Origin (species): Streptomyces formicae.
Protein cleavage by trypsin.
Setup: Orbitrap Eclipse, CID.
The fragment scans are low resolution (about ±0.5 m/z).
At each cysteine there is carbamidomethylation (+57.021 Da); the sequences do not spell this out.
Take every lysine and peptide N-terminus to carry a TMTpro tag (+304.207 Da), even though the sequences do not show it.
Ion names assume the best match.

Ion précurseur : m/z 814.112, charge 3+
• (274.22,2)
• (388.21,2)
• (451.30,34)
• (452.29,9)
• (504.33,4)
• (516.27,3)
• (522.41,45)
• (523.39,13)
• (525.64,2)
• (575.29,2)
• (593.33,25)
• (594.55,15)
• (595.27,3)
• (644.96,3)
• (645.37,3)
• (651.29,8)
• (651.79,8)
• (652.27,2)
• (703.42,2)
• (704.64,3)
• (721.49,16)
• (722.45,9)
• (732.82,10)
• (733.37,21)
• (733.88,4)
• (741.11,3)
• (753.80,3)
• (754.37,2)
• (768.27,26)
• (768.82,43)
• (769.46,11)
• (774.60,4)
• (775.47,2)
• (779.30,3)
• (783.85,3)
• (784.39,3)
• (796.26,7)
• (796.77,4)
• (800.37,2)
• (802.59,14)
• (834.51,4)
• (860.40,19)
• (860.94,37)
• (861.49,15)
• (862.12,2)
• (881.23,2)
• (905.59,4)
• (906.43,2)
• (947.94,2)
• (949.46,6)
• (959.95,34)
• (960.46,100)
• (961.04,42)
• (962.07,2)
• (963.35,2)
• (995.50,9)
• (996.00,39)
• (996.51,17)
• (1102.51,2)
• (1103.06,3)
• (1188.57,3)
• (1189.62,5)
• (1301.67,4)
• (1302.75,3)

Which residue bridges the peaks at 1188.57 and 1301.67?
That is a gap of 113.10, so it matches leucine or isoleucine (L/I) (residue mass 113.08).

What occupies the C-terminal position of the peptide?
Lysine, i.e. K.

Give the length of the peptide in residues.
A total of 18 residues.

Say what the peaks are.
mz,ion
451.30,y1
452.29,y1 isotope
504.33,y2-H2O
522.41,y2
523.39,y2 isotope
593.33,y3
651.79,b10^2+
721.49,y4
722.45,y4 isotope
732.82,b11^2+
768.82,b12^2+
860.40,b14^2+ or y14^2+
905.59,y6
906.43,y6 isotope
949.46,b6
960.46,b16^2+
996.00,b17^2+
1188.57,b9
1301.67,b10
1302.75,b10 isotope

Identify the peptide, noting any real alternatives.
EDGDLDPAALYAAIQAAK 99%

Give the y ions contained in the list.
y1, y2, y3, y4 and y6.

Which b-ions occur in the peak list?
b6, b9, b10, b11, b12, b16 and b17.

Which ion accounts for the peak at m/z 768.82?
m/z: 768.82 | Ion: b12^2+ | Description: the first 12 residues (EDGDLDPAALYA), charge 2+